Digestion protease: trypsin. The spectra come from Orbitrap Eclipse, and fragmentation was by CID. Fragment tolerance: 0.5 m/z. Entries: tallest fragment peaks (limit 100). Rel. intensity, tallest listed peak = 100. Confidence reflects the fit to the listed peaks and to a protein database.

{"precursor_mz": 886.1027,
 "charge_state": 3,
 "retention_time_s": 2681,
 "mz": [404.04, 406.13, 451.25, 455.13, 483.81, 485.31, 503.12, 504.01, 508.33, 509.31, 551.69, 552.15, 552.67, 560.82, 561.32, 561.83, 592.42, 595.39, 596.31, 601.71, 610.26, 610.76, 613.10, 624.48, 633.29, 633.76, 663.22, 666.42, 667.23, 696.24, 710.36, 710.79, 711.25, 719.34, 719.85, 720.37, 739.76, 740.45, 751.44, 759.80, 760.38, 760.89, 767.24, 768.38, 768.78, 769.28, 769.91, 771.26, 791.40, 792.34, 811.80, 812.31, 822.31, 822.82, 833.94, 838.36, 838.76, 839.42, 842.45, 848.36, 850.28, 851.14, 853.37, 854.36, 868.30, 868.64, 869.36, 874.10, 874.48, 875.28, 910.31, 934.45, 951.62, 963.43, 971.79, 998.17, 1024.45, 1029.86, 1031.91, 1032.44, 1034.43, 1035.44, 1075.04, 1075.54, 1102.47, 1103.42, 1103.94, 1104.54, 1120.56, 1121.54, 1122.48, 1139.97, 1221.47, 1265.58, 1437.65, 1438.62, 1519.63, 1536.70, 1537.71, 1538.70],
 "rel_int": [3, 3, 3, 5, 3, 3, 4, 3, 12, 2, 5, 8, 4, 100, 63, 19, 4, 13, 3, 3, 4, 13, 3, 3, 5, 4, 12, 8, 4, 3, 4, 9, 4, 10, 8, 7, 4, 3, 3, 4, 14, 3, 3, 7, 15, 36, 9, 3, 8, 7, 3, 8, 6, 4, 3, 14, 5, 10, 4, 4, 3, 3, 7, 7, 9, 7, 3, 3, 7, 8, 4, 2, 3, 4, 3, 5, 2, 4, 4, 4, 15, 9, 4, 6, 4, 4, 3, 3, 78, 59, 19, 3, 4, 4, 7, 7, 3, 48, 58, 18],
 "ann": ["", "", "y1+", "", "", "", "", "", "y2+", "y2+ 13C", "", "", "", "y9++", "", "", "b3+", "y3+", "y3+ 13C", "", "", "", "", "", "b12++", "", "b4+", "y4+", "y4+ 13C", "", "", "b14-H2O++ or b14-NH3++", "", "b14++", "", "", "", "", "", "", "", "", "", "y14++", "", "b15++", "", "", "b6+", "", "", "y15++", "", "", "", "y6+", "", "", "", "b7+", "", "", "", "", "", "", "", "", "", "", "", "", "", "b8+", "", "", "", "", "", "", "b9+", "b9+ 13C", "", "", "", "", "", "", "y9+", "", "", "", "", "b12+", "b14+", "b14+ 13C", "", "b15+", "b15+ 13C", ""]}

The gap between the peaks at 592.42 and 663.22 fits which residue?
Observed difference: 70.80. Matching residue: alanine (A). Residue mass: 71.04.

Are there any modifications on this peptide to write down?
Yes, it is modified: a TMTpro tag on the N-terminus and a TMTpro tag on K24.

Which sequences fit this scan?
(tmtpro)-TDAAGAGDASGSGDVPGQGDASGK(tmtpro)
P(correct): 0.99
Runners-up: n/a